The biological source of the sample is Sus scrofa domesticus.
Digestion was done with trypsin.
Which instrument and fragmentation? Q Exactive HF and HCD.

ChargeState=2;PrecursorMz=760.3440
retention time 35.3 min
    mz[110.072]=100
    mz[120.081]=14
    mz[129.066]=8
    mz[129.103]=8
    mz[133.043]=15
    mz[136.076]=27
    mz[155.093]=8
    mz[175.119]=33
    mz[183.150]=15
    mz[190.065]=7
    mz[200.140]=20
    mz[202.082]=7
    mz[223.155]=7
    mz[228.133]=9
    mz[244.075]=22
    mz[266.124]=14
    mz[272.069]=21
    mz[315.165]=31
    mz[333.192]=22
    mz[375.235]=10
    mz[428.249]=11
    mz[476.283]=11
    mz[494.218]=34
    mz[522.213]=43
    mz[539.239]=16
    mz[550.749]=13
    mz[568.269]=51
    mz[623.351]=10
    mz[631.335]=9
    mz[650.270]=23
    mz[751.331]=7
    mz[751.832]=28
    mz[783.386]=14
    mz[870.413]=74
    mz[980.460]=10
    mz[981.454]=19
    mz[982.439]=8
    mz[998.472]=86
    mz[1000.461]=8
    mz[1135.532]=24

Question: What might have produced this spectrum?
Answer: (pyro)-QC(cam)IHQSC(cam)FTSLR
Est. probability: 99%

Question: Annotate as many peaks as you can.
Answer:
y1	175.119
y3	375.235
y4	476.283
y5	623.351
y6	783.386
y7	870.413
y8	998.472
y9	1135.532
y9^2+	568.269
b2	272.069
b4	522.213
b5	650.270
y8-H2O	980.460
y8-NH3	981.454
a2	244.075
a4	494.218
p-H2O^2+	751.331
p-NH3^2+	751.832
internal-HQ	266.124
internal-C(cam)IHQ	539.239
immonium H	110.072
immonium F	120.081
immonium C(cam)	133.043

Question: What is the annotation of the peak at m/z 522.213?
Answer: m/z 522.213 corresponds to b4, i.e. the first 4 residues (QCIH), charge 1+.

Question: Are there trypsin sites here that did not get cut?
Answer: Missed cleavages: none.